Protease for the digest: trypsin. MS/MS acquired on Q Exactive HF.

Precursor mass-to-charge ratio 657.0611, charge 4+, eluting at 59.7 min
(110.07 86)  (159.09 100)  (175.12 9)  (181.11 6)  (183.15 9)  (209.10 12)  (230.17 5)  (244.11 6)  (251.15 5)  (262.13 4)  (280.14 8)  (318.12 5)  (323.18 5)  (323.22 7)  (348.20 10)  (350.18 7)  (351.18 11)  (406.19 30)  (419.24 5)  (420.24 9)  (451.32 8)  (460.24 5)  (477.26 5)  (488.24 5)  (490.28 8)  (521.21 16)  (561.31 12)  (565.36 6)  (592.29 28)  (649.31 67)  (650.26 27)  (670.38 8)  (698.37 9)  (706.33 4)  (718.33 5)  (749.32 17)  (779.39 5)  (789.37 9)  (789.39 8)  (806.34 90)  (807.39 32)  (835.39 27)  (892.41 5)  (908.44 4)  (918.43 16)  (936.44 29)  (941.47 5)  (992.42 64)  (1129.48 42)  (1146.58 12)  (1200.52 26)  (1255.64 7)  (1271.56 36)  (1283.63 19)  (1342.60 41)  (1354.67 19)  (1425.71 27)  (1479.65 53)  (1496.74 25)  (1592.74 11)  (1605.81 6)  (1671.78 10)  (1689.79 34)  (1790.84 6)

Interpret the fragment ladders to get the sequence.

The precursor ion (m/z 657.0611, charge 4+) has a neutral mass of 2624.215 Da.

y ladder from the C-terminus, baseline water + proton = 19.018:
y1 175.12: +156.10 = R
y3 406.19: +231.07 = possibly A + C(+57.02) (order not shown)
y4 521.21: +115.02 = D
y5 650.26: +129.05 = E
y6 749.32: +99.06 = V
y7 806.34: +57.02 = G
y8 992.42: +186.08 = W
y9 1129.48: +137.06 = H
y10 1200.52: +71.04 = A
y11 1271.56: +71.04 = A
y12 1342.60: +71.04 = A
y13 1479.65: +137.05 = H
y14 1592.74: +113.09 = L/I
y15 1689.79: +97.05 = P
y16 1790.84: +101.05 = T
From the final y ion to the full peptide (MH+): 834.38 = an unread stretch

Reading from the N-terminal end, the b series starts at a proton (1.007):
b1 420.24: +419.23 = D with the terminal +304.21
b2 477.26: +57.02 = G
b3 592.29: +115.03 = D
b4 649.31: +57.02 = G
b5 835.39: +186.08 = W
b6 936.44: +101.05 = T
b8 1146.58: +210.14 = possibly L/I + P (order not shown)
b9 1283.63: +137.05 = H
b10 1354.67: +71.04 = A
b11 1425.71: +71.04 = A
b12 1496.74: +71.03 = A

The steps fix [TMTpro]-DGDGWTPLHAAAHWGVED[231.07]R, where a mass stands for residues that they leave open. Mass does not tell L from I, so L stands for either.

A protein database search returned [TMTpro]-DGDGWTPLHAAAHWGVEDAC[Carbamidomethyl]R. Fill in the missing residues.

- AC[Carbamidomethyl]: calculated 231.068, observed 231.07
The peptide's calculated mass is 2624.215 Da.

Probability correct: 99%
Matched peaks:
110.07,H immonium
159.09,W immonium
175.12,y1
181.11,int. HA-CO
209.10,int. HA
244.11,int. GW
251.15,int. LH
280.14,int. HAA
318.12,y2-NH3
348.20,int. PLH
351.18,int. HAAA
406.19,y3
419.24,int. PLHA
420.24,b1
477.26,b2
490.28,int. PLHAA
521.21,y4
561.31,int. PLHAAA
592.29,b3
649.31,b4
650.26,y5
749.32,y6
806.34,y7
807.39,a5
835.39,b5
908.44,a6
918.43,b6-H2O
936.44,b6
992.42,y8
1129.48,y9
1146.58,b8
1200.52,y10
1255.64,a9
1271.56,y11
1283.63,b9
1342.60,y12
1354.67,b10
1425.71,b11
1479.65,y13
1496.74,b12
1592.74,y14
1671.78,y15-H2O
1689.79,y15
1790.84,y16